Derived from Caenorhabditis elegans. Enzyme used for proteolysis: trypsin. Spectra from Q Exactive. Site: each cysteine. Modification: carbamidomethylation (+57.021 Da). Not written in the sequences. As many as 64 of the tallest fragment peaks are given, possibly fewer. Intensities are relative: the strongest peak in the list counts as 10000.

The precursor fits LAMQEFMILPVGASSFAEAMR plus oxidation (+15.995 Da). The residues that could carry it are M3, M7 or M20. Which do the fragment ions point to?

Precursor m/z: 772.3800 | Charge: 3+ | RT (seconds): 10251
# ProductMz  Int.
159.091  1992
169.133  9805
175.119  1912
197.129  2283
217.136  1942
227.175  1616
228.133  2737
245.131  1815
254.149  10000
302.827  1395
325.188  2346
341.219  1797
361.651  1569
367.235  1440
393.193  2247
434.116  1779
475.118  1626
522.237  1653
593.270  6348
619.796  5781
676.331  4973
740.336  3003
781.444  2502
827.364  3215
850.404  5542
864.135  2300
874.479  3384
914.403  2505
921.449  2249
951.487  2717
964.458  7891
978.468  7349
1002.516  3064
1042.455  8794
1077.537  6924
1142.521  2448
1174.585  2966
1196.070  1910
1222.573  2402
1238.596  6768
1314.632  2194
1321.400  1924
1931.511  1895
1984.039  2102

There is a fit between b8 at 964.458, y10 at 1042.455 and b9 at 1077.537 and M20, and none between b8 at 964.458, y10 at 1042.455 and b9 at 1077.537 and M7. b8 at 964.458, y10 at 1042.455 and b9 at 1077.537 will fit M20 but will not fit M3. The location is M20: LAMQEFMILPVGASSFAEAM(+15.99)R.

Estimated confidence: 98%
Fragment annotation: 254.149 int PVG, 169.133 int PV-CO, 1042.455 y10, 964.458 b8, 1077.537 b9, 1238.596 y12, 593.270 y5, 619.796 y12++, 850.404 y8-CH4SO, 676.331 y13++, 827.364 y7, 740.336 y6, 1174.585 b10, 228.133 int VGA, 914.403 y8, 325.188 int PVGA, 197.129 int PV, 393.193 y3, 217.136 int MI-CO, 175.119 y1, 245.131 int MI, 522.237 y4, 227.175 int IL, 367.235 int LPVG